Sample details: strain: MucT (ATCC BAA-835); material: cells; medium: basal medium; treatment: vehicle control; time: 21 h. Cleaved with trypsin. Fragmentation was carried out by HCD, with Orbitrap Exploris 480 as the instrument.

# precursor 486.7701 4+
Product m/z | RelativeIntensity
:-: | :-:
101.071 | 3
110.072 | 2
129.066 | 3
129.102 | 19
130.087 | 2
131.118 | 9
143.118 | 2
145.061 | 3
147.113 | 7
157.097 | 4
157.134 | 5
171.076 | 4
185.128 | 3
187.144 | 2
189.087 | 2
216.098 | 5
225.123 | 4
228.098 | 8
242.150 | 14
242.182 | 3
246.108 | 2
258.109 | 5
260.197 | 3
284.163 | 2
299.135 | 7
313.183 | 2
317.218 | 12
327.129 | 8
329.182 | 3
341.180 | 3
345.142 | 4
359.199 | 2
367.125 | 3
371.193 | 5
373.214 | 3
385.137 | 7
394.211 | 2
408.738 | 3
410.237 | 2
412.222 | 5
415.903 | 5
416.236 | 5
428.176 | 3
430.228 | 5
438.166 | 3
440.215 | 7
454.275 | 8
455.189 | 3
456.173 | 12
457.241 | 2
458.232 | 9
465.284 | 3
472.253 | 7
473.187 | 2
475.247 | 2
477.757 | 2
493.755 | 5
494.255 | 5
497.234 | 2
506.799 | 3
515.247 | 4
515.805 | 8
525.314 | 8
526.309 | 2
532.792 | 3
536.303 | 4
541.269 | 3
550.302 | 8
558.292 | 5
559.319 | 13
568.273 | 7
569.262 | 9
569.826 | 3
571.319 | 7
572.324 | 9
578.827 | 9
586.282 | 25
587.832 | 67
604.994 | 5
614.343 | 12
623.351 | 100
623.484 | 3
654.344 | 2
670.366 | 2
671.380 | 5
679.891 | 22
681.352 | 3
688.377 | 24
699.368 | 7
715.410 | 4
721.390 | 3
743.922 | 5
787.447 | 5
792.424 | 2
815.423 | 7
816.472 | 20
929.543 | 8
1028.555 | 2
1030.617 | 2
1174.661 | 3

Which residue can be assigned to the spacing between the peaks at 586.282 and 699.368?
Delta = 113.086; match: leucine or isoleucine (L/I) (residue mass 113.084).

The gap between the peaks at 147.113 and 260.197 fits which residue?
The gap is 113.084, which matches leucine or isoleucine (L/I), residue mass 113.084.

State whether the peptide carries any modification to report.
No, none.

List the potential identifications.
{"LQESGALAGSTLKYAHGLK": 0.99}

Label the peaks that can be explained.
[(101.071, "immonium Q"), (110.072, "immonium H"), (129.066, "int GA"), (129.102, "y1-H2O"), (130.087, "y1-NH3"), (145.061, "int SG"), (147.113, "y1"), (157.134, "int AL-CO"), (171.076, "int ST-H2O"), (185.128, "int AL"), (189.087, "int ST"), (216.098, "int SGA"), (225.123, "b2-NH3"), (228.098, "int GST-H2O"), (242.150, "b2"), (246.108, "int GST"), (258.109, "int QE"), (260.197, "y2"), (317.218, "y3"), (327.129, "int QES-H2O"), (329.182, "int SGAL"), (345.142, "int QES"), (371.193, "b3"), (373.214, "y10(3+)"), (408.738, "y7(2+)"), (415.903, "y12(3+)"), (416.236, "y12(3+) M+1"), (440.215, "b4-H2O"), (454.275, "y4"), (465.284, "y8(2+)"), (497.234, "b5-H2O"), (506.799, "y9-H2O(2+)"), (515.247, "b5"), (515.805, "y9(2+)"), (525.314, "y5"), (558.292, "a6"), (559.319, "y10(2+)"), (568.273, "b6-H2O"), (569.262, "b6-NH3"), (578.827, "y11-H2O(2+)"), (586.282, "b6"), (587.832, "y11(2+)"), (614.343, "y12-H2O(2+)"), (623.351, "y12(2+)"), (671.380, "y13-NH3(2+)"), (679.891, "y13(2+)"), (681.352, "b7-H2O"), (688.377, "y6"), (699.368, "b7"), (715.410, "y14(2+)"), (743.922, "y15(2+)"), (787.447, "y16(2+)"), (816.472, "y7"), (929.543, "y8"), (1030.617, "y9"), (1174.661, "y11")]

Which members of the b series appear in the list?
b2, b3, b5, b6 and b7.